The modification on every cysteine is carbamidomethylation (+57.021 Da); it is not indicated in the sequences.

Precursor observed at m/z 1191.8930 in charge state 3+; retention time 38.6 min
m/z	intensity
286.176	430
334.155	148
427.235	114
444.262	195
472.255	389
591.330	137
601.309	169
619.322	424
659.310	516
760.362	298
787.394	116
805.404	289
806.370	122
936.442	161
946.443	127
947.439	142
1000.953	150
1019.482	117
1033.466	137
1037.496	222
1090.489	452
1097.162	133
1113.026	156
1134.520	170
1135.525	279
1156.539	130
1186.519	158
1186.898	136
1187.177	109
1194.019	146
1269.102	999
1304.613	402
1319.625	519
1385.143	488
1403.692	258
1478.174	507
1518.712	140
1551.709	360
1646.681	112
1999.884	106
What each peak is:
b3: 286.176
internal WF: 334.155
a4: 444.262
b4: 472.255
a5: 591.330
b5-H2O: 601.309
b5: 619.322
y6: 659.310
y7: 760.362
b6-H2O: 787.394
b6: 805.404
b7: 936.442
y8: 946.443
y8 iso1: 947.439
b8-H2O: 1019.482
y9: 1033.466
b8: 1037.496
y10: 1090.489
y20 2+: 1113.026
b19 2+: 1135.525
y21 2+: 1156.539
y23 2+: 1269.102
y12: 1304.613
y24 2+: 1319.625
y25 2+: 1385.143
y13: 1403.692
y26 2+: 1478.174
y14: 1518.712
y27 2+: 1551.709
y18: 1999.884
Candidates:
1. TALWFWMTPQSPKPSCHDVITGSWTPSNADR: firm
Mods: only the fixed ones; Formula: C160H233N43O47S2; Error: -0.9 ppm; Explained intensity: 87%; Backbone bonds with an ion: 17 of 30; Measured neutral mass: 3572.657 Da; Residues the ladder does not order: T1-L3, P9-Q10, P12-K13, P14-H17, I20-T21, P26-R31

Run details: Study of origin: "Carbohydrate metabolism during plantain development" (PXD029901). The specimen is from Musa AAB Group. Recorded for this sample: material: fruit pulp; extract: phenol extraction, ammonium acetate precipitation, tryptic digest. Proteolytic enzyme: trypsin. Mass spectrometer: Q Exactive.